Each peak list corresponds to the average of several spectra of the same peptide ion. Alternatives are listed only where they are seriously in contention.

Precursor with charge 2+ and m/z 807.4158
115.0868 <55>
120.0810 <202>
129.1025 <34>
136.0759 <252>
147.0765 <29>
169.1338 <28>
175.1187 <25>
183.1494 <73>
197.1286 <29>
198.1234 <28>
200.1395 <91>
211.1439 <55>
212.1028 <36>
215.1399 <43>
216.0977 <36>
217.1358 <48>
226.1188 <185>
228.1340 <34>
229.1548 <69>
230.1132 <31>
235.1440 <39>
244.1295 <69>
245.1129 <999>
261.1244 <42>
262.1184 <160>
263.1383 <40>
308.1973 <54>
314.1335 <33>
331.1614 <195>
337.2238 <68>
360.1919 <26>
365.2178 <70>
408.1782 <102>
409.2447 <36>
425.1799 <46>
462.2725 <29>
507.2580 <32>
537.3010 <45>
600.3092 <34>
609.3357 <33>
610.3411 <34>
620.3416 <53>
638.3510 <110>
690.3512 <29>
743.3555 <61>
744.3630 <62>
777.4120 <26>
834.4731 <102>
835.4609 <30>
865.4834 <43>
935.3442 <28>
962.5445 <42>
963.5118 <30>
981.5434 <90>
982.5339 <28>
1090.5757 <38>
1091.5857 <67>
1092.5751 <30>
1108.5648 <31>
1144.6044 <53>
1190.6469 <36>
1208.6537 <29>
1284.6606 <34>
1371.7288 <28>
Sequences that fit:
1. FNYVEGESLIMALK, 90%
Mods: none | Formula: C74H116N16O22S | Theoretical neutral mass: 1612.8171 Da | Cleavages seen: 4 of 13 | Species: Escherichia coli | Order taken from the database: F1-N2, E5-I10, M11-K14
Explained peaks:
136.0759: immonium Y
120.0810: immonium F
262.1184: b2
425.1799: b3
537.3010: y10-NH3^2
1090.5757: y10
129.1025: y1-H2O
462.2725: y4

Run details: organism=Escherichia coli. Dissociation method: HCD.